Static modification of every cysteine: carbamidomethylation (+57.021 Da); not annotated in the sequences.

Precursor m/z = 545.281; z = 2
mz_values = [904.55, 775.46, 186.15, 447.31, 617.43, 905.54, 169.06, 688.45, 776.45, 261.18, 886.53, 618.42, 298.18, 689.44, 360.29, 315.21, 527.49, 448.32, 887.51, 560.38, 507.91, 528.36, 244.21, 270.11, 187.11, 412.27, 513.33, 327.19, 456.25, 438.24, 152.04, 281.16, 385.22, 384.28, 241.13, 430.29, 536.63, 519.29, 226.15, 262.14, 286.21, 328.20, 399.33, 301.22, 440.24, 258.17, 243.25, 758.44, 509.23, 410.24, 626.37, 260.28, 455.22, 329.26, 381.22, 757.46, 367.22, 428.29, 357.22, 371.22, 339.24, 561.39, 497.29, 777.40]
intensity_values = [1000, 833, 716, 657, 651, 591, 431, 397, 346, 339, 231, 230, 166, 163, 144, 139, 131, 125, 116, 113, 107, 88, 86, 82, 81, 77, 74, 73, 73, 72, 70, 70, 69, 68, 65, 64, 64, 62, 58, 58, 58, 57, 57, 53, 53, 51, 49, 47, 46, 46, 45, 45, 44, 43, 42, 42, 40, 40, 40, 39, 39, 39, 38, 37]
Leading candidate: GQESAGISVNK
Confidence: very strong
Theoretical neutral mass: 1088.5462 Da
Explained intensity: 80%
Cleavages seen: 8 of 10
Precursor neutral mass: 1088.547 Da
Fragment matches:
y_2 +NK 261.18
y_3 +V 360.29
y_4 +S 447.31
y_5 +I 560.38
y_6 +G 617.43
y_7 +A 688.45
y_8 +S 775.46
y_9 +E 904.55
b_2 +GQ 186.15
b_3 +E 315.21
y_2-H2O 243.25
y_2-NH3 244.21
y_4-NH3 430.29
y_8-H2O 757.46
y_8-NH3 758.44
y_9-H2O 886.53
y_10-H2O^2 507.91
b_2-NH3 169.06
b_3-NH3 298.18
b_4-H2O 384.28
b_4-NH3 385.22
b_5-H2O 455.22
b_5-NH3 456.25
b_6-NH3 513.33
b_7-NH3 626.37
y_4+i 448.32
y_5+i 561.39
y_6+i 618.42
y_7+i 689.44
y_8+i 776.45
y_9+i 905.54

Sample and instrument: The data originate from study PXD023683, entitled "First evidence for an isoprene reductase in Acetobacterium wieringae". Proteins were cut into peptides with trypsin. How were the spectra acquired? On Orbitrap Fusion Lumos, using HCD. Fragment m/z values are accurate only to about 0.5.